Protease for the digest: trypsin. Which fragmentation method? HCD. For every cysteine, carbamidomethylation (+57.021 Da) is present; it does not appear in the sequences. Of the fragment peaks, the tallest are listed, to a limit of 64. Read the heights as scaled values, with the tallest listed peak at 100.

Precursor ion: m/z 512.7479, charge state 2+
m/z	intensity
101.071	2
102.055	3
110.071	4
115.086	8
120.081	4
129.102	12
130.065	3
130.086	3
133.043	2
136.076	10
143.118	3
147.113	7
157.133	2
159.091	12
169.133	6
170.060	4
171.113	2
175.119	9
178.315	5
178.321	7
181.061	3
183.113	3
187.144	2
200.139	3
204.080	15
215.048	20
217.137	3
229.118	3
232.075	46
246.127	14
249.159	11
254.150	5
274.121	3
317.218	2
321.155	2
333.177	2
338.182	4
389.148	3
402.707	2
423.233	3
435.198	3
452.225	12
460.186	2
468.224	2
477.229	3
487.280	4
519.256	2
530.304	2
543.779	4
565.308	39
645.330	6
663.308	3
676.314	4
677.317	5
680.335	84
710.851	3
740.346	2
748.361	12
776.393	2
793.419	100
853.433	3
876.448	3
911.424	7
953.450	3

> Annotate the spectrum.
793.42 y6 | 680.34 y5 | 232.08 b2 | 565.31 y4 | 204.08 a2 | 246.13 internal-CI-CO | 452.23 y3 | 136.08 Y immonium | 175.12 y1 | 338.18 y2 | 274.12 internal-CI | 953.45 y7 | 435.20 y3-NH3 | 229.12 internal-ID | 389.15 internal-CID | 477.23 y7^2+ | 663.31 y5-NH3 | 321.16 y2-NH3 | 468.22 y7-H2O^2+ | 776.39 y6-NH3 | 133.04 C(cam) immonium | 460.19 b4

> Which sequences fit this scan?
ACIDINYR
Estimated confidence: 0.99
Also possible: none close
Likely co-fragmented peptide: IYGTAWADK/2 at m/z 512.76, with 147.11 y1 | 333.18 y3 | 519.26 y4 | 748.36 y7 | 911.42 y8